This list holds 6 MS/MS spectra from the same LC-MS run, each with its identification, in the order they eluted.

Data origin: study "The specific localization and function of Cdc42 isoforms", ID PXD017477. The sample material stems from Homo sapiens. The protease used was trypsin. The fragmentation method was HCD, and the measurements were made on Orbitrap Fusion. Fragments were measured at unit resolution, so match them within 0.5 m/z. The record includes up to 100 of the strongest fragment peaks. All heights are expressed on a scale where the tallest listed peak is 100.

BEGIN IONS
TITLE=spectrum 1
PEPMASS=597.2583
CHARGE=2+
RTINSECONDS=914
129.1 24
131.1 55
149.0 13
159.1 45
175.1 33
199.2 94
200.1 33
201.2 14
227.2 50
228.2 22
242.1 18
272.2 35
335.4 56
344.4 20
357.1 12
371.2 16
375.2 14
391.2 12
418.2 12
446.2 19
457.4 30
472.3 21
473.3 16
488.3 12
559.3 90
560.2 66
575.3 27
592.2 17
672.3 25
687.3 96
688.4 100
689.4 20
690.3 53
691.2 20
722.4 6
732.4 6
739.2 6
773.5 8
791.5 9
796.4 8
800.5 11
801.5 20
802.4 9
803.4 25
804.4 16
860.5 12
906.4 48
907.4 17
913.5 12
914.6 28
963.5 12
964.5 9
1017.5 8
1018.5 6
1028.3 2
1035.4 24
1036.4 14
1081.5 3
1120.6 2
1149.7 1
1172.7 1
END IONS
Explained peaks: 175.1 is y(1); 375.2 is y(3); 446.2 is y(4); 575.3 is y(5); 690.3 is y(6); 803.4 is y(7); 906.4 is y(8); 1035.4 is y(9); 159.1 is b(2); 391.2 is b(4); 357.1 is y(3)-H2O; 672.3 is y(6)-H2O; 1017.5 is y(9)-H2O; 131.1 is a(2); 691.2 is y(6) isotope; 804.4 is y(7) isotope; 907.4 is y(8) isotope; 1036.4 is y(9) isotope
Top hit: SAECIDEAAER
Reliability: fairly confident
Precursor neutral mass: 1192.502 Da

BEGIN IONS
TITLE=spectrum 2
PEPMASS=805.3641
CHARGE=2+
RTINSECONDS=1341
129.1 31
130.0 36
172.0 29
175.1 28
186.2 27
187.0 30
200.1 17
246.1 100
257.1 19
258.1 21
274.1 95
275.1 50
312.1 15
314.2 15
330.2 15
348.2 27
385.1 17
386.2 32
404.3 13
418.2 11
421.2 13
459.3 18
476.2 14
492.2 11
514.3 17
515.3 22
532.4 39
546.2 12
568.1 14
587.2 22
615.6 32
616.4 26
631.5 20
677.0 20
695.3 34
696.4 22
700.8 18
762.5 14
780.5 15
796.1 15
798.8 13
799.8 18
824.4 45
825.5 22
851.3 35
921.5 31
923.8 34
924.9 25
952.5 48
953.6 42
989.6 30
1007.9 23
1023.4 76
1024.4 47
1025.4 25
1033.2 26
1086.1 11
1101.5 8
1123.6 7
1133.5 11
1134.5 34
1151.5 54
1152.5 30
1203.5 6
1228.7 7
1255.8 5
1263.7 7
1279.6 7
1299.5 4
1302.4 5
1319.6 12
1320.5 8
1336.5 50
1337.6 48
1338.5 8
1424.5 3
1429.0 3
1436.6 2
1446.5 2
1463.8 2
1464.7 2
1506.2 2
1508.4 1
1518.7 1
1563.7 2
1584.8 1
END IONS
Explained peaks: 404.3 is y(3); 532.4 is y(4); 695.3 is y(5); 824.4 is y(6); 952.5 is y(7); 1023.4 is y(8); 1151.5 is y(9); 1279.6 is y(10); 1336.5 is y(11); 274.1 is b(2); 459.3 is b(4); 587.2 is b(5); 129.1 is y(1)-H2O; 130.0 is y(1)-NH3; 257.1 is y(2)-H2O; 258.1 is y(2)-NH3; 386.2 is y(3)-H2O; 514.3 is y(4)-H2O; 515.3 is y(4)-NH3; 1133.5 is y(9)-H2O; 1134.5 is y(9)-NH3; 1319.6 is y(11)-NH3; 1446.5 is b(12)-NH3; 246.1 is a(2); 825.5 is y(6) isotope; 1024.4 is y(8) isotope; 1152.5 is y(9) isotope; 1320.5 is y(11)-NH3 isotope; 1337.6 is y(11) isotope
Top hit: SWGQQAQEYQEQK
Reliability: confident
Calculated mass: 1608.7168 Da | Cleavages seen: 9 of 12 | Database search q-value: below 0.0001 | Precursor neutral mass: 1608.714 Da

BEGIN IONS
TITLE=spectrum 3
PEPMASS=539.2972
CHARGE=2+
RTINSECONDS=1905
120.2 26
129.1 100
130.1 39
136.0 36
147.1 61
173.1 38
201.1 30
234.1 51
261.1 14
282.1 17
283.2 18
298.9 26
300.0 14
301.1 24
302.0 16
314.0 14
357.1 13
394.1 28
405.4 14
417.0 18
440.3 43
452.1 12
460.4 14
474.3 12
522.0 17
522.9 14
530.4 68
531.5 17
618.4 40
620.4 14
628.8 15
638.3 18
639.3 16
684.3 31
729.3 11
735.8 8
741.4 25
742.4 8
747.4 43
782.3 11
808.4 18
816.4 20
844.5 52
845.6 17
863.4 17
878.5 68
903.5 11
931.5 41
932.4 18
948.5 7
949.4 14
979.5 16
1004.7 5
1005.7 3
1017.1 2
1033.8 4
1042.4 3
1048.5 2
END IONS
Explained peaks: 147.1 is y(1); 234.1 is y(2); 394.1 is y(4); 638.3 is y(6); 808.4 is y(8); 440.3 is b(4); 684.3 is b(6); 741.4 is b(7); 844.5 is b(8); 931.5 is b(9); 129.1 is y(1)-H2O; 816.4 is a(8); 903.5 is a(9); 530.4 is precursor-H2O++; 120.2 is immonium F; 742.4 is b(7) isotope; 845.6 is b(8) isotope; 932.4 is b(9) isotope
Top hit: LRGLPFGCSK
Reliability: fairly confident
Precursor neutral mass: 1076.580 Da

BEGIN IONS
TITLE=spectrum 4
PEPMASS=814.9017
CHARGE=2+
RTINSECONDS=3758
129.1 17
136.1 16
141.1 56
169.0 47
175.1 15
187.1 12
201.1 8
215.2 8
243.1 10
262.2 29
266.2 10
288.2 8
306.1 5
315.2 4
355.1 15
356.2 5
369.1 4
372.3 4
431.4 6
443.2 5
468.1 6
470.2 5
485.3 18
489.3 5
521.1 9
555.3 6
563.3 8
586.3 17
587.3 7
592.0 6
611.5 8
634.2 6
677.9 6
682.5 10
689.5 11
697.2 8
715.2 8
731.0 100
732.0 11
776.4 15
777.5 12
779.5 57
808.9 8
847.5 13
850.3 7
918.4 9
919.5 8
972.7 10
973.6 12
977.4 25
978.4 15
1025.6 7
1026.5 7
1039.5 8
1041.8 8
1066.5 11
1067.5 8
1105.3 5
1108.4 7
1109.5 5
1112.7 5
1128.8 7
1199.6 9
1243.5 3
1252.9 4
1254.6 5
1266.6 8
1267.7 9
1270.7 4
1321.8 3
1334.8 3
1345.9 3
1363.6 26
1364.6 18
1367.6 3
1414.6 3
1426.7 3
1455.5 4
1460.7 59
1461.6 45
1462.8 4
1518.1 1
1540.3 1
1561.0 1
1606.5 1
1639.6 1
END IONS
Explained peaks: 175.1 is y(1); 262.2 is y(2); 634.2 is y(6); 850.3 is y(8); 1066.5 is y(10); 1266.6 is y(12); 1363.6 is y(13); 682.5 is y(13)++; 1460.7 is y(14); 731.0 is y(14)++; 779.5 is y(15)++; 169.0 is b(2); 266.2 is b(3); 563.3 is b(6); 1367.6 is b(14); 977.4 is b(10)-H2O; 141.1 is a(2); 1426.7 is a(15); 978.4 is b(10)-H2O isotope; 1067.5 is y(10) isotope; 1364.6 is y(13) isotope; 1461.6 is y(14) isotope
Top hit: APPPSLTDCIGTVDSR
Reliability: fairly confident
Precursor neutral mass: 1627.789 Da

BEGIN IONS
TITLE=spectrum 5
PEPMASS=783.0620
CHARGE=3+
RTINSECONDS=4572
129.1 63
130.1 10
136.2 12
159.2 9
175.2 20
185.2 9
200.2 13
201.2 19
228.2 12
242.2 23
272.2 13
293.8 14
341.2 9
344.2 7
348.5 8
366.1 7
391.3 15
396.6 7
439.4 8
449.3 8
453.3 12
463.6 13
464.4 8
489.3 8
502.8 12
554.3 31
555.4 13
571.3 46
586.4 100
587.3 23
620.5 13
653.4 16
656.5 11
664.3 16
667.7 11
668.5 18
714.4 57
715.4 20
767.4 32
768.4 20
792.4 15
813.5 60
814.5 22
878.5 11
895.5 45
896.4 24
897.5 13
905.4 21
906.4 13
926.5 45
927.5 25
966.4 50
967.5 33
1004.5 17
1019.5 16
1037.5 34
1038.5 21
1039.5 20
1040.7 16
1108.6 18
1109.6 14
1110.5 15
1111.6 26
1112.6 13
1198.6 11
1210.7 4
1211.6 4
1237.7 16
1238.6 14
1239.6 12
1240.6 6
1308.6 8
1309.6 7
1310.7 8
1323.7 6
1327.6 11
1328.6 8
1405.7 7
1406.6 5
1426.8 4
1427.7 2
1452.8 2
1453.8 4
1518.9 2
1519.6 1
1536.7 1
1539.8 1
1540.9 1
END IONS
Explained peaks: 175.2 is y(1); 391.3 is y(3); 554.3 is y(4); 653.4 is y(5); 767.4 is y(6); 895.5 is y(7); 966.4 is y(8); 1037.5 is y(9); 1108.6 is y(10); 1237.7 is y(11); 1308.6 is y(12); 242.2 is b(2); 926.5 is b(9); 1110.5 is b(11); 620.5 is b(12)++; 1310.7 is b(13); 1452.8 is b(15); 1019.5 is y(9)-H2O; 136.2 is immonium Y; 555.4 is y(4) isotope; 896.4 is y(7) isotope; 927.5 is b(9) isotope; 967.5 is y(8) isotope; 1038.5 is y(9) isotope; 1109.6 is y(10) isotope; 1238.6 is y(11) isotope; 1309.6 is y(12) isotope
Top hit: LKPDDSGVNIAEAAAQNVYCLR
Reliability: fairly confident
Precursor neutral mass: 2346.164 Da

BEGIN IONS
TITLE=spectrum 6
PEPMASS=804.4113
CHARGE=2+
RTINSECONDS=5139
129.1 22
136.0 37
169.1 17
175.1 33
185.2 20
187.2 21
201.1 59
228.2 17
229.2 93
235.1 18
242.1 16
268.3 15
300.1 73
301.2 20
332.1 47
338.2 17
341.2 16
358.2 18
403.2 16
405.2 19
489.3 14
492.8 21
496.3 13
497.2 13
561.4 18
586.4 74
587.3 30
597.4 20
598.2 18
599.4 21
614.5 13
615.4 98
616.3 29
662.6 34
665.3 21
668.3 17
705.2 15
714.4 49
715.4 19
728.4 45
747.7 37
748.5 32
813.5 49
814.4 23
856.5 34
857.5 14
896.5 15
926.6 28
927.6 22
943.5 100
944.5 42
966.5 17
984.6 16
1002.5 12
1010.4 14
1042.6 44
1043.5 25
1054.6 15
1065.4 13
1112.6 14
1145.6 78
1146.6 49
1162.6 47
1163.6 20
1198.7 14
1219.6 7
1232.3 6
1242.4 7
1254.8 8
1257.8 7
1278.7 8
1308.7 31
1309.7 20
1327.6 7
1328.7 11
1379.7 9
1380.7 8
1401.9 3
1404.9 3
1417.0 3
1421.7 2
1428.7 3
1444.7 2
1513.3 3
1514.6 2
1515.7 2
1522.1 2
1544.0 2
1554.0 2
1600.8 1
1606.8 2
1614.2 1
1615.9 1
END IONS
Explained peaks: 175.1 is y(1); 405.2 is y(3); 615.4 is y(5); 728.4 is y(6); 856.5 is y(7); 943.5 is y(8); 1042.6 is y(9); 1145.6 is y(10); 1308.7 is y(11); 1379.7 is y(12); 229.2 is b(2); 300.1 is b(3); 665.3 is b(6); 597.4 is y(5)-H2O; 926.6 is y(8)-NH3; 201.1 is a(2); 136.0 is immonium Y; 616.3 is y(5) isotope; 857.5 is y(7) isotope; 944.5 is y(8) isotope; 1043.5 is y(9) isotope; 1146.6 is y(10) isotope; 1309.7 is y(11) isotope; 1380.7 is y(12) isotope
Top hit: DLAYCVSQLPLTER
Reliability: fairly confident
Precursor neutral mass: 1606.808 Da